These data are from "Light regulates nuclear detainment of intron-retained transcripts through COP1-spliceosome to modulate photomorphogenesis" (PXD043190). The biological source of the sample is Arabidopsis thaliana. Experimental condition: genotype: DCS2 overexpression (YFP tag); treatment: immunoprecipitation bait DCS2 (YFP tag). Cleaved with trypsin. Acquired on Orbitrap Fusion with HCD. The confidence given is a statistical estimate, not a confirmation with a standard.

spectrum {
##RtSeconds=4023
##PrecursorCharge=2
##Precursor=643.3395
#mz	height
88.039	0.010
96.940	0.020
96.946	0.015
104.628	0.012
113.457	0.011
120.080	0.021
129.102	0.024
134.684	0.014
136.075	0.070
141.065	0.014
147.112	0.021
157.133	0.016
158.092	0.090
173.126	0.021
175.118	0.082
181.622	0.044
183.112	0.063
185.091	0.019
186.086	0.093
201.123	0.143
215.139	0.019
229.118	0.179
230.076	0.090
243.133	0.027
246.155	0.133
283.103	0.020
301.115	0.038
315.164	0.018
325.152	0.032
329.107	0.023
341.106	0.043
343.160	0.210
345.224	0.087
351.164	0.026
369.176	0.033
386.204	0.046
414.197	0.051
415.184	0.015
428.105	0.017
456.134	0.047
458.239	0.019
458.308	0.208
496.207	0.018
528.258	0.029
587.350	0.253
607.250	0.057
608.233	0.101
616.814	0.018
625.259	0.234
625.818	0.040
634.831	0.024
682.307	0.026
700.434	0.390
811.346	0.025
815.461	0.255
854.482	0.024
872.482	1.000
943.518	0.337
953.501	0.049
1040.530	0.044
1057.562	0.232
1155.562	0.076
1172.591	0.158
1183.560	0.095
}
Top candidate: LDNAGDLELVAR
Chance of being right: 99%
Calculated monoisotopic mass: 1284.6674 Da; Backbone bonds with an ion: 11 of 11
Assignments:
| m/z | ion |
|---|---|
| 88.039 | imm(D) |
| 158.092 | y(1)-NH3 |
| 175.118 | y(1) |
| 186.086 | int(NA) |
| 201.123 | a(2) |
| 215.139 | int(LE-CO) |
| 229.118 | b(2) |
| 230.076 | int(DN) |
| 243.133 | int(LE) |
| 246.155 | y(2) |
| 301.115 | int(DNA) |
| 315.164 | a(3) |
| 325.152 | b(3)-H2O |
| 343.160 | b(3) |
| 345.224 | y(3) |
| 386.204 | a(4) |
| 414.197 | b(4) |
| 415.184 | int(GDLE) |
| 458.308 | y(4) |
| 587.350 | y(5) |
| 634.831 | parent-NH3(2+) |
| 682.307 | b(7)-NH3 |
| 700.434 | y(6) |
| 811.346 | b(8)-NH3 |
| 815.461 | y(7) |
| 872.482 | y(8) |
| 943.518 | y(9) |
| 1040.530 | b(10) |
| 1057.562 | y(10) |
| 1155.562 | y(11)-NH3 |
| 1172.591 | y(11) |